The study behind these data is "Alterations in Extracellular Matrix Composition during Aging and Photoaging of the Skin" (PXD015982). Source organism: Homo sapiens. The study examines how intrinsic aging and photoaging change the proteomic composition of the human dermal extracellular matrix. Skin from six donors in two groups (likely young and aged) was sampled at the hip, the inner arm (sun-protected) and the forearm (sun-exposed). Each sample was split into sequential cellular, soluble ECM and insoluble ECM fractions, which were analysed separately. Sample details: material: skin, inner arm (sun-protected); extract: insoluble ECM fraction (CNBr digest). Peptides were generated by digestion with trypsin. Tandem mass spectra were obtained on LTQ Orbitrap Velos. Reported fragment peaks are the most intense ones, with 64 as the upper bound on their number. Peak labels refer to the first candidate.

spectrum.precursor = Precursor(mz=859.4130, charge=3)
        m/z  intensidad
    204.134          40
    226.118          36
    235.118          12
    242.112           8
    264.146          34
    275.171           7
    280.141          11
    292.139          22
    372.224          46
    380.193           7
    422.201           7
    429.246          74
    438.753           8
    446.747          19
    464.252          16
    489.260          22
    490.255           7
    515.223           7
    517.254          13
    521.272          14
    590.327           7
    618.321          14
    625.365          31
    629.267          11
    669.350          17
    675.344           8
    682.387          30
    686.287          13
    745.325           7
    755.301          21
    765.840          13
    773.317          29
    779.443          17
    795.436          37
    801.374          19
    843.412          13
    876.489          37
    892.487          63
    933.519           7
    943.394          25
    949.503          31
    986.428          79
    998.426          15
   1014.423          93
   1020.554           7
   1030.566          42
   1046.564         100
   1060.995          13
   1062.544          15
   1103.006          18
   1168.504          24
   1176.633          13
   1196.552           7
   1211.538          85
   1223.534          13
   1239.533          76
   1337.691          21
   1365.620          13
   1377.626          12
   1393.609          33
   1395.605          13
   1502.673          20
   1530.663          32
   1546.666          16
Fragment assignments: y2 +GK 204.134; y3 +A 275.171; y4 +P 372.224; y5 +G 429.246; y7 +PV 625.365; y8 +G 682.387; y9 +P[Oxidation] 795.436; y10 +P 892.487; y10²⁺ 446.747; y11 +G 949.503; y12 +P 1046.564; y15 +PGH 1337.691; y15²⁺ 669.350; b5 515.223; b6 +N 629.267; b7 +G 686.287; b8 +S 773.317; b10 +P[Oxidation]G 943.394; b11 +A 1014.423; b13 +PG 1168.504; b14 +A 1239.533; b16 +PG 1393.609; b17 +H 1530.663; b17²⁺ 765.840; b25²⁺ 1103.006; b8-H2O 755.301; a8 745.325; a11 986.428; a14 1211.538; a16 1365.620; a17 1502.673; internal-GAP 226.118; internal-HP 235.118; internal-P[Oxidation]GA 242.112; internal-PGH 292.139; internal-PGAPG 380.193; internal-PGPP[Oxidation]G 422.201; internal-PP[Oxidation]GPV 464.252; internal-PGAPGH 517.254; internal-PP[Oxidation]GPVG 521.272
Peptide: GDRGENGSP[Oxidation]GAPGAPGHPGPP[Oxidation]GPVGPAGK
Posterior probability: 55%
Other contenders: GDRGENGSP[Oxidation]GAPGAPGHP[Oxidation]GPPGPVGPAGK, probability 10%
Observed mass: 2575.217 Da